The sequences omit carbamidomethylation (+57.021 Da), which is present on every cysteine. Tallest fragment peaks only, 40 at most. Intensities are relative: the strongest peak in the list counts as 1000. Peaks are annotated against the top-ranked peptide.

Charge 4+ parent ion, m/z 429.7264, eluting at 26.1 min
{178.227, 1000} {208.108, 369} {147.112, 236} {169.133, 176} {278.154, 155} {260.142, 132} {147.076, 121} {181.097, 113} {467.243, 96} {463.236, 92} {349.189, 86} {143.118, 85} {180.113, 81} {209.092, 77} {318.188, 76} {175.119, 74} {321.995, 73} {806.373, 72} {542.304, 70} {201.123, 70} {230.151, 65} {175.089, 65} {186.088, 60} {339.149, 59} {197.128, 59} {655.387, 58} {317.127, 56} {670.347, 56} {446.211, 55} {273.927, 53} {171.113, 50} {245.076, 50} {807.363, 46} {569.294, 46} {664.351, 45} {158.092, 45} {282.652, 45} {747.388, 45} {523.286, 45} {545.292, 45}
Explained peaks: {"147.112": "y1+", "278.154": "y2+", "349.189": "y3+", "463.236": "y4+", "806.373": "y7+", "260.142": "y2-H2O+", "446.211": "y4-NH3+", "208.108": "b2-H2O+", "209.092": "b2-NH3+", "339.149": "b3-H2O+", "467.243": "b4-H2O+", "282.652": "b5-H2O++", "664.351": "b6-NH3+", "569.294": "b10-NH3++", "317.127": "NAM internal"}
Possible peptides:
* QPMKPVTKDEVNAMK (0.90)
Modified residues: none; Formula: C73H126N20O23S2; Calculated mass: 1714.8746 Da; Explained intensity: 38%; Bond coverage: 5 of 14; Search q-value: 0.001; Precursor neutral mass: 1714.876 Da; Order taken from the database: Q1-K8, D9-V11

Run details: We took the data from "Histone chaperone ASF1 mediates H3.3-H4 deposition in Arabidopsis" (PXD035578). This sample is of Arabidopsis thaliana origin. Sample conditions: strain: Col-0; method: IP-MS, 140 min gradient, Orbitrap. Proteolysis: trypsin. Note that fragmentation was by HCD.